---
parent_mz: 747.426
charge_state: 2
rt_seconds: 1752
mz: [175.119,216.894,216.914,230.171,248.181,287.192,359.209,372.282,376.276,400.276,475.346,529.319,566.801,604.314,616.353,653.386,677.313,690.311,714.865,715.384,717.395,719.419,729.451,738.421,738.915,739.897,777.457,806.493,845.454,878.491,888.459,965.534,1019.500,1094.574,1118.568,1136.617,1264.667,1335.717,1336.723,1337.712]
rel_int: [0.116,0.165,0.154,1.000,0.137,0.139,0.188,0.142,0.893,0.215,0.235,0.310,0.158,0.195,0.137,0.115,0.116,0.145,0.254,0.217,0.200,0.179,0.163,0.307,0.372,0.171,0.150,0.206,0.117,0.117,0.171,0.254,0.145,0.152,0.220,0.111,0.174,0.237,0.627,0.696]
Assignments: 376.276 (y1 +K[TMT6plex]); 475.346 (y2 +V); 777.457 (y5 +GNM); 878.491 (y6 +T); 965.534 (y7 +S); 1094.574 (y8 +E); 287.192 (b1 +[TMT6plex]-G); 400.276 (b2 +I); 529.319 (b3 +E); 616.353 (b4 +S); 717.395 (b5 +T); 888.459 (b7 +GN); 1019.500 (b8 +M); 1118.568 (b9 +V); 372.282 (a2); 738.421 (precursor-H2O(2+)); 738.915 (precursor-NH3(2+)); 230.171 (tag ion)
Suggested sequence: [TMT6plex]-GIESTGNMVK[TMT6plex]
Confidence: confident
Runners-up: none found
Intensity explained: 53%; Bonds covered: 8 of 9; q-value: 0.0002; From protein: Filamin B (Flnb, A0A0G2JXT8); Residues: 263-272; Taxon: Rattus norvegicus

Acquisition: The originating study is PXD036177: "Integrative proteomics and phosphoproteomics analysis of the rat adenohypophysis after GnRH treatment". The material is from Rattus norvegicus. Conditions of this sample: material: adenohypophysis; multiplexed conditions: negative control and GnRH (gonadorelin) treated. The protease here was trypsin. Acquisition details: instrument Q Exactive HF, fragmentation HCD.